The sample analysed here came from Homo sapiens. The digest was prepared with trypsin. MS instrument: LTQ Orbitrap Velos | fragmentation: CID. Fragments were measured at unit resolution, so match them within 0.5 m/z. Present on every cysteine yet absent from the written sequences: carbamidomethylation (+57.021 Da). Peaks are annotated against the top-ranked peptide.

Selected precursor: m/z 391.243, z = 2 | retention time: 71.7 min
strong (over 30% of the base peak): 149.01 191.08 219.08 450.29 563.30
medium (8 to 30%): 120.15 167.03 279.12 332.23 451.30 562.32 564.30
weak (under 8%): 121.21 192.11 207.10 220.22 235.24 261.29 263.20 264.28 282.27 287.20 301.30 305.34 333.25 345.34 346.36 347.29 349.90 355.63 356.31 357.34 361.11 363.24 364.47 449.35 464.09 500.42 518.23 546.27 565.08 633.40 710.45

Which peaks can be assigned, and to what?
* 264.28 = y2 +LK[Label:2H(4)]
* 450.29 = y4 +GE
* 563.30 = y5 +L
* 282.27 = y5^2
* 710.45 = y6 +F
* 355.63 = y6^2
* 219.08 = b2 +AF
* 332.23 = b3 +L
* 546.27 = y5-NH3
* 191.08 = a2
* 120.15 = Imm-F
* 451.30 = y4+i
* 564.30 = y5+i

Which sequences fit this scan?
* AFLGELK[Label:2H(4)], probability 0.95